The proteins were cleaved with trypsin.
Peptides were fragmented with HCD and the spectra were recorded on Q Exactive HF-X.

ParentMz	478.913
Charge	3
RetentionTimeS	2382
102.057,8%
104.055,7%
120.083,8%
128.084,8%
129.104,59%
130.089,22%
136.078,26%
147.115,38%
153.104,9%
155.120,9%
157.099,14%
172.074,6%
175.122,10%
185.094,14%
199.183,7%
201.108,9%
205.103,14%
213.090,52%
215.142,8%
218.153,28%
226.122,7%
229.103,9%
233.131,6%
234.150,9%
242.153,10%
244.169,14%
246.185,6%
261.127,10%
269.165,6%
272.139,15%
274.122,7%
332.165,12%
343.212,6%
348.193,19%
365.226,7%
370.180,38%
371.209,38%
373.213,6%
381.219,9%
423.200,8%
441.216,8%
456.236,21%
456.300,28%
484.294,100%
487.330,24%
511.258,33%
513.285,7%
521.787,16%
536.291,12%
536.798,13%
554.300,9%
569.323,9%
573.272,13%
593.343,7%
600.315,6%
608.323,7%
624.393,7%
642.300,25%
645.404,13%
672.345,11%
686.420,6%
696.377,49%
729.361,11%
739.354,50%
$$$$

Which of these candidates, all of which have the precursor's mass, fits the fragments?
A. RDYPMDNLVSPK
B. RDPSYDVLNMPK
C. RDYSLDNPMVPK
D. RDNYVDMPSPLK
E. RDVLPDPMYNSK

E, which is RDVLPDPMYNSK. Matched ions (b and y): 3 for A, 4 for B, 3 for C, 2 for D and 10 for E.

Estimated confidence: near certain, 99%
Peaks accounted for: y1 147.115 | y2 234.150 | y3 348.193 | y4 511.258 | y5 642.300 | y6 739.354 | y6^2 370.180 | b2 272.139 | b3 371.209 | b4 484.294 | b6 696.377 | y1-H2O 129.104 | y1-NH3 130.089 | a3 343.212 | a4 456.300 | PD-CO internal 185.094 | PM-CO internal 201.108 | PD internal 213.090 | PM internal 229.103 | imm M 104.055 | imm Y 136.078